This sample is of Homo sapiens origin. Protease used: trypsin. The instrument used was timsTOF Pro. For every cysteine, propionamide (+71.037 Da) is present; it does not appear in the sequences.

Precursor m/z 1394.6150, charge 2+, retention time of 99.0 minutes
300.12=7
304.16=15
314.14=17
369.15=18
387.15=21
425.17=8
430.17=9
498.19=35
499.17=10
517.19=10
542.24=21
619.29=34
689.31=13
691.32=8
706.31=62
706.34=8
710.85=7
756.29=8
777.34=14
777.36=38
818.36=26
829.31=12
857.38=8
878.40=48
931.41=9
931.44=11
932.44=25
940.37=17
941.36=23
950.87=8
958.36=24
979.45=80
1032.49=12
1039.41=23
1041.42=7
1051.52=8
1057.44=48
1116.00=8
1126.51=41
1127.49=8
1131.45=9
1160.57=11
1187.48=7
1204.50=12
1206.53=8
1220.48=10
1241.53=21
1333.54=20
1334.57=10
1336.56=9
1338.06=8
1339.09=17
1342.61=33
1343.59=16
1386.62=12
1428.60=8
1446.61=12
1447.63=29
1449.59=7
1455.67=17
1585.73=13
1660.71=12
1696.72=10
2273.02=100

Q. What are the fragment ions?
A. 304.16 -> y2, 619.29 -> y4, 706.31 -> y5, 777.34 -> y6, 878.40 -> y7, 979.45 -> y8, 1126.51 -> y9, 1241.53 -> y10, 1342.61 -> y11, 1455.67 -> y12, 2273.02 -> y19, 1338.06 -> y23^2, 300.12 -> b3, 387.15 -> b4, 829.31 -> b8, 958.36 -> b9, 1057.44 -> b10, 1204.50 -> b11, 1333.54 -> b12, 1446.61 -> b13, 857.38 -> y14-H2O^2, 369.15 -> b4-H2O, 498.19 -> b5-H2O, 940.37 -> b9-H2O, 1039.41 -> b10-H2O, 1428.60 -> b13-H2O, 314.14 -> int SEP, 542.24 -> int PESEV, 689.31 -> int PESEVF

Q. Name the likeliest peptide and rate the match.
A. [+42.0106]-AADSEPESEVFEITDFTTASEWER - 0.99

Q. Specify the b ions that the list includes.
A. b3, b4, b8, b9, b10, b11, b12 and b13.

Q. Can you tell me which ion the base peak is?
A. It is y19 at m/z 2273.02: the last 19 residues (PESEVFEITDFTTASEWER), charge 1+.

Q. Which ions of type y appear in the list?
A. y2, y4, y5, y6, y7, y8, y9, y10, y11, y12, y19 and y23.

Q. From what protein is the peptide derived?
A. Rab3 GTPase-activating protein catalytic subunit (RAB3GAP1, Q15042), residues 2 to 25.